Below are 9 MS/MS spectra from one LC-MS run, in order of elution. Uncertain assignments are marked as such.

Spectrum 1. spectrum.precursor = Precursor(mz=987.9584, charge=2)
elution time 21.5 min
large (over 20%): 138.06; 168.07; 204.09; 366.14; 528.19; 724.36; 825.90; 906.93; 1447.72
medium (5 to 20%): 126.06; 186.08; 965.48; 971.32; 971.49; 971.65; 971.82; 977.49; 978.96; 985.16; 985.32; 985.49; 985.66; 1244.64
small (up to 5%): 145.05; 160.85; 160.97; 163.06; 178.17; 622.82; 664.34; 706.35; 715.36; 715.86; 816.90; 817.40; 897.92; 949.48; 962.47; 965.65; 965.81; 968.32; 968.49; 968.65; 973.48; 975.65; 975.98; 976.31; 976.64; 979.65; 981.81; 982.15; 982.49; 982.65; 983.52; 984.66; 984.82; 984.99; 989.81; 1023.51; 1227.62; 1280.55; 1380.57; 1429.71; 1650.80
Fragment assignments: nothing assigned
Matches: unassigned

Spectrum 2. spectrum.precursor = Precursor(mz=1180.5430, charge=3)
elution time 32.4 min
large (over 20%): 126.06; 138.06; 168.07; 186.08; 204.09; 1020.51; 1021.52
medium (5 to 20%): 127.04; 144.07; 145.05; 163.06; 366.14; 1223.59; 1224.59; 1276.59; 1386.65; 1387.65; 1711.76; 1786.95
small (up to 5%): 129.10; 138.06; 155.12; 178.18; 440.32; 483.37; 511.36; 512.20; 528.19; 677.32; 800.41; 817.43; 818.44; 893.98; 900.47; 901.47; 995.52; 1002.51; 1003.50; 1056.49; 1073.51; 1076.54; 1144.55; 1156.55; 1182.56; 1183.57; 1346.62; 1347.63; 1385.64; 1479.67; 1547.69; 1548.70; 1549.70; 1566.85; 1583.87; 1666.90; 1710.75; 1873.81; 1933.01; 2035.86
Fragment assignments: nothing assigned
Matches: none found

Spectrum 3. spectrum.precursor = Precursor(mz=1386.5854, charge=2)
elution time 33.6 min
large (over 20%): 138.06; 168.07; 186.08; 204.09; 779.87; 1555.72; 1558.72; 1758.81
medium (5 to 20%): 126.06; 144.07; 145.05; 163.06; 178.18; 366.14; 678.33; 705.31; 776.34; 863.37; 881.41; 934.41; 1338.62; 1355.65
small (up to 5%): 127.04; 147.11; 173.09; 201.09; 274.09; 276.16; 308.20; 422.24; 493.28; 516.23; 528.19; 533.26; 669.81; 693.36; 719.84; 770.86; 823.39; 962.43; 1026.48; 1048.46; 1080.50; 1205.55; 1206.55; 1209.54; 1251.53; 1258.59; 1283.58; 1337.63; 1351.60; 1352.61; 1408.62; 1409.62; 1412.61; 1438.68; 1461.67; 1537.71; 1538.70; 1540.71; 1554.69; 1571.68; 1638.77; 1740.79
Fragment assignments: y1 +K (147.11) | y2 +E (276.16) | y4 +QE (533.26) | y6 +GD (705.31) | y7 +A (776.34) | y8 +S (863.37) | y9 +A (934.41) | y10 +N (1048.46) | y12 +PL (1258.59) | y13 +P (1355.65) | y13^2 (678.33) | b2 +AE (201.09) | b7 (693.36) | b14 (1409.62) | y4-17 (516.23) | y13-18 (1337.63) | y13-17 (1338.62) | y13-17^2 (669.81) | a2 (173.09) | HexNAc fragment oxonium (138.06) | HexNAc fragment oxonium (144.07) | HexNAc-2H2O oxonium (168.07) | HexNAc-H2O oxonium (186.08) | HexNAc oxonium (204.09) | HexHexNAc oxonium (366.14) | Hex2HexNAc oxonium (528.19) | Y0 (1555.72) | Y1 (1758.81) | PPL internal (308.20) | PPLN internal (422.24) | PPLNA internal (493.28)
Matches: {"AEPPLN[+1216.4229]ASAGDQEEK": "good"}
Matched intensity: 71%; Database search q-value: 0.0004; Residues whose order the peaks leave open: A1-E2, P4-L5, G10-D11, Q12-E13

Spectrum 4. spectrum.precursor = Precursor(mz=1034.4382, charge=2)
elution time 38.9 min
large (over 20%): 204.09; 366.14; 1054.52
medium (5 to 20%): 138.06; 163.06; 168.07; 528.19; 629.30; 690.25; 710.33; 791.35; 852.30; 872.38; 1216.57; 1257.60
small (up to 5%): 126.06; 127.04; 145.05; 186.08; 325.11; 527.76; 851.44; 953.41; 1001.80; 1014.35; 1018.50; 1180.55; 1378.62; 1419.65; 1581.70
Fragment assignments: nothing assigned
Matches: not identified

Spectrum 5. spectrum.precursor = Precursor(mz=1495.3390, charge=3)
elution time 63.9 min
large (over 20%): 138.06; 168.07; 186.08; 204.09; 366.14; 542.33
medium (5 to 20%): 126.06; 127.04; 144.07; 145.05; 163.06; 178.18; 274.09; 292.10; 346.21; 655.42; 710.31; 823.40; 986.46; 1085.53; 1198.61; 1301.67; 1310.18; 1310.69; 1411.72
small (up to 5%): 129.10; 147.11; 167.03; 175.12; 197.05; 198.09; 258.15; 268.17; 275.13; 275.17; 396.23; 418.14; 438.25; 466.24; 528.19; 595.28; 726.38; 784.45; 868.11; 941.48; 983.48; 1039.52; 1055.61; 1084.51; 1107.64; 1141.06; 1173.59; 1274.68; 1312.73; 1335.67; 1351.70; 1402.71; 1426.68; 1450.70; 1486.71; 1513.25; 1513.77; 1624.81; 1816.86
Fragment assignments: y1 +K (147.11) | y2 +Q (275.17) | y3 +A (346.21) | y5 +PV (542.33) | y6 +I (655.42) | y7 +E (784.45) | y10 +GTL (1055.61) | b5 (466.24) | b6 +E (595.28) | b7 +D (710.31) | b8 +I (823.40) | b9 +Y (986.46) | b10 +V (1085.53) | b11 +L (1198.61) | b12 +H (1335.67) | b13 +D (1450.70) | b19^2 (1039.52) | y1-18 (129.10) | y2-17 (258.15) | b3-18 (198.09) | a5 (438.25) | HexNAc fragment oxonium (138.06) | HexNAc fragment oxonium (144.07) | HexNAc-2H2O oxonium (168.07) | HexNAc-H2O oxonium (186.08) | HexNAc oxonium (204.09) | HexHexNAc oxonium (366.14) | Hex2HexNAc oxonium (528.19) | Y1^3 (941.48) | Y0^2 (1310.18) | Y1^2 (1411.72) | Y2^2 (1513.25) | PVA internal (268.17) | PVAQ internal (396.23) | Y0^2+i (1310.69) | Y2^2+i (1513.77)
Matches: {"GSALHEDIYVLHDNGTLEIPVAQK plus an N-glycan near 1865 Da; its composition is open": "good"}

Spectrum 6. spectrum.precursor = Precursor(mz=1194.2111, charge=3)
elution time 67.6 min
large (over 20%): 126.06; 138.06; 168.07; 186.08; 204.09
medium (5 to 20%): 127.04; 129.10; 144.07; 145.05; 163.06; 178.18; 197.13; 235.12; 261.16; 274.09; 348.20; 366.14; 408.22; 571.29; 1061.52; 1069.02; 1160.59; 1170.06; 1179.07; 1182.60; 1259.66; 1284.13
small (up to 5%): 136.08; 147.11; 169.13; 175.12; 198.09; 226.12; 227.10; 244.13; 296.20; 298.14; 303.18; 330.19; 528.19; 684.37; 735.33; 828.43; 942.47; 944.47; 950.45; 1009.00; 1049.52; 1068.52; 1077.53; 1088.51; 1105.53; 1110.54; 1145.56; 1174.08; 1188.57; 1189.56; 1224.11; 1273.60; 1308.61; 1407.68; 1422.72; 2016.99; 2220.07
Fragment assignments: y1 +K (147.11) | y2 +N (261.16) | y3 +F (408.22) | y4 +Y (571.29) | y5 +I (684.37) | y7 +GS (828.43) | y8 +N (942.47) | y9 +Y (1105.53) | y18 (2016.99) | y18^2 (1009.00) | y19^2 +H (1077.53) | b3 +LPH (348.20) | b10 (1061.52) | b11 +V (1160.59) | b12 +V (1259.66) | b13 +Y (1422.72) | y1-18 (129.10) | y2-17 (244.13) | y9-17 (1088.51) | y19-18^2 (1068.52) | y19-17^2 (1069.02) | b3-18 (330.19) | HexNAc fragment oxonium (138.06) | HexNAc fragment oxonium (144.07) | HexNAc-2H2O oxonium (168.07) | HexNAc-H2O oxonium (186.08) | HexNAc oxonium (204.09) | HexHexNAc oxonium (366.14) | Hex2HexNAc oxonium (528.19) | Y0^2 (1182.60) | Y1^2 (1284.13) | PH internal (235.12) | imm. Y (136.08)
Matches: {"LPHPWSGTGQVVYN[+1216.4229]GSIYFNK": "good"}
Matched intensity: 74%; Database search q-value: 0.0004; Residues whose order the peaks leave open: L1-P2, P4-Q10, G15-S16

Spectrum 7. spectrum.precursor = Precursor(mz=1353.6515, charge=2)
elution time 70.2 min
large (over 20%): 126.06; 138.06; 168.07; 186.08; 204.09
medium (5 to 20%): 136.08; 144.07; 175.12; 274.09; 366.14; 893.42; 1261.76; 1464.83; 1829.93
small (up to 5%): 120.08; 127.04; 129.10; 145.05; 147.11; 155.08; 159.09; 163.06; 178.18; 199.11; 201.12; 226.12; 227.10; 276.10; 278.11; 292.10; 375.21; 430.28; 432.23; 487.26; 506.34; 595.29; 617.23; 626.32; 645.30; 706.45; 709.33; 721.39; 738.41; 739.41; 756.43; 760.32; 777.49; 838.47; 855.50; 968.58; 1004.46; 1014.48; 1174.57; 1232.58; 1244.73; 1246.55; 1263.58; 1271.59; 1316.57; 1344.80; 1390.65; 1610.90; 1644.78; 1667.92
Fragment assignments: y1 +K (147.11) | y4 +VLF (506.34) | y6 +SL (706.45) | y7 +A (777.49) | b8 (756.43) | b9 +V (855.50) | b10 +L (968.58) | y1-18 (129.10) | b7-17 (626.32) | b8-18 (738.41) | b8-17 (739.41) | b9-17 (838.47) | HexNAc fragment oxonium (138.06) | HexNAc fragment oxonium (144.07) | HexNAc-2H2O oxonium (168.07) | HexNAc-H2O oxonium (186.08) | HexNAc oxonium (204.09) | HexHexNAc oxonium (366.14) | Y0 (1261.76) | Y1 (1464.83) | Y1+Fuc (1610.90) | Y2 (1667.92) | VT internal (201.12) | imm. F (120.08)
Matches: {"LGVTNASLVLFK with an N-glycan of about 1445 Da, composition not settled": "good"}

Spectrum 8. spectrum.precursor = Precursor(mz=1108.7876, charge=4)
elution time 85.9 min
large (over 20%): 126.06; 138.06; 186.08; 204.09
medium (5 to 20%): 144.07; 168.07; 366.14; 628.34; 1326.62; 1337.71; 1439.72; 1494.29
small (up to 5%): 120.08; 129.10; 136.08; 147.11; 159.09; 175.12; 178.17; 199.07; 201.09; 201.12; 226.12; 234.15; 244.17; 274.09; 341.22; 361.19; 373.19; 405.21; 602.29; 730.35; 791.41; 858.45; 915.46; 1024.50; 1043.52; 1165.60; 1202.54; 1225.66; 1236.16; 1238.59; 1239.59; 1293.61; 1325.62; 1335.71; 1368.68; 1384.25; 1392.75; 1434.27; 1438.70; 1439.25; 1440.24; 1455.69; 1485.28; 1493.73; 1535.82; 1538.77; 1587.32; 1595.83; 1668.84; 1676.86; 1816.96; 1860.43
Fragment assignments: y1 +R (175.12) | y3 +TE (405.21) | y22^2 (1236.16) | b2 +EA (201.09) | b9 (915.46) | b10 +Q (1043.52) | HexNAc fragment oxonium (138.06) | HexNAc fragment oxonium (144.07) | HexNAc-2H2O oxonium (168.07) | HexNAc-H2O oxonium (186.08) | HexNAc oxonium (204.09) | HexHexNAc oxonium (366.14) | Y0^2 (1392.75) | Y1^2 (1494.29) | Y2+Fuc^2 (1668.84) | Y3^2 (1676.86) | LS internal (201.12) | PQ internal (226.12) | PQF internal (373.19) | PQFSAA internal (602.29) | imm. F (120.08)
Matches: {"EAIPQFSAAQKPLLSLEETLNVTER plus an N-glycan near 1648 Da; its composition is open": "good"}

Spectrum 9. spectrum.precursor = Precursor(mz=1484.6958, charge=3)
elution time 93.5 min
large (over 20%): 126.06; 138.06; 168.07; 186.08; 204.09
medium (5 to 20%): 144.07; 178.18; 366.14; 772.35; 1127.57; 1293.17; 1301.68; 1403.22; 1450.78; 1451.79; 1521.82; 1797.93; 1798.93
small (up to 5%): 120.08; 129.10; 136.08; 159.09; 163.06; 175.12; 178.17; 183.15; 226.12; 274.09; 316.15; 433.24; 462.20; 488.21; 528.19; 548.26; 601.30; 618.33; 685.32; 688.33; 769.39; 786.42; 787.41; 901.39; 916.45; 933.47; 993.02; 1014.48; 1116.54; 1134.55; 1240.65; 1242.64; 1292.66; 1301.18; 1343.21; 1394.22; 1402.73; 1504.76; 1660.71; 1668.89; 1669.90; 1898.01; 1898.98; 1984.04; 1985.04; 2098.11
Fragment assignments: y1 +R (175.12) | y5 (548.26) | y6 +H (685.32) | y7 +S (772.35) | y8 +E (901.39) | y9 +L (1014.48) | y10 +L (1127.57) | y11 +I (1240.65) | y13 +PI (1450.78) | y14 +A (1521.82) | y15 +F (1668.89) | y16 +E (1797.93) | y18 +SV (1984.04) | b6 (618.33) | b9 +SVE (933.47) | b3-18 (226.12) | b5-17 (488.21) | b6-17 (601.30) | b7-17 (688.33) | b8-18 (786.42) | b9-17 (916.45) | b11-17 (1134.55) | HexNAc fragment oxonium (138.06) | HexNAc fragment oxonium (144.07) | HexNAc-2H2O oxonium (168.07) | HexNAc-H2O oxonium (186.08) | HexNAc oxonium (204.09) | HexHexNAc oxonium (366.14) | Hex2HexNAc oxonium (528.19) | Y0^2 (1301.18) | Y1^2 (1402.73) | SVE internal (316.15) | imm. F (120.08) | Y0^2+i (1301.68) | Y1^2+i (1403.22) | y13+i (1451.79) | y15+i (1669.90) | y16+i (1798.93) | y18+i (1985.04)
Matches: {"ATAFNLSVEFAPIILLESHC[+57.0215]AAAR, glycosylated (about 1851 Da of glycan, composition uncertain)": "good"}

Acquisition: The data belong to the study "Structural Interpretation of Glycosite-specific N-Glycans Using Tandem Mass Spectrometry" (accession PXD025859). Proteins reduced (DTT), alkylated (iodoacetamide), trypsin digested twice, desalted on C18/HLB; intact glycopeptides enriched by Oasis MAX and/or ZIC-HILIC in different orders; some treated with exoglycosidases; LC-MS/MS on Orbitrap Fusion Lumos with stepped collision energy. The sample: organism: Mus musculus; material: brain; treatment: untreated; extract: MAX glycopeptide enrichment. Proteins were proteolysed with trypsin. Acquisition details: instrument Orbitrap Fusion Lumos, fragmentation HCD.